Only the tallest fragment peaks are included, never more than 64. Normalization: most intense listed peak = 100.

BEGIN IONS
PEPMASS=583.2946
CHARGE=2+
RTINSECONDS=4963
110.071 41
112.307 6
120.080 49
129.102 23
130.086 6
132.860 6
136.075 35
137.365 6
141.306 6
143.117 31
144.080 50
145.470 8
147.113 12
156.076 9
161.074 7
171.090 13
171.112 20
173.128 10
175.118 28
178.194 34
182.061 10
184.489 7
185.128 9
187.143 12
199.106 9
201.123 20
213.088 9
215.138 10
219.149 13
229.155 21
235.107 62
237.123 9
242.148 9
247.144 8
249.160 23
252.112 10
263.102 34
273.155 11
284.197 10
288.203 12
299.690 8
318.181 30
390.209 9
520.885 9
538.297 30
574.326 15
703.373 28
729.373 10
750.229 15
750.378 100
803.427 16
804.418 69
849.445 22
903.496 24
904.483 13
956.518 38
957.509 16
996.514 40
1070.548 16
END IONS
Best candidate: DFVTEALQSR (confident)
Mods: none
Elemental formula: C50H80N14O18
Theoretical neutral mass: 1164.5775 Da
Cleavages seen: 6 of 9
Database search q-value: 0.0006
Neutral mass: 1164.575 Da
Assignments: 175.12 y1 | 390.21 y3 | 574.33 y5 | 703.37 y6 | 804.42 y7 | 903.50 y8 | 263.10 b2 | 235.11 a2 | 120.08 imm(F)
Probable co-eluting peptide: AVFVPDIYSR [z=2] - 171.11 b2 | 318.18 b3 | 538.30 y4 | 750.38 y6 | 849.45 y7 | 996.51 y8

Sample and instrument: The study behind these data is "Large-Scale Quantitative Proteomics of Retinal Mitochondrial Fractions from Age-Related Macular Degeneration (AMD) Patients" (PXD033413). The analysed material came from Homo sapiens. Proteolysis was carried out with trypsin. The spectra were recorded on Orbitrap Fusion Lumos.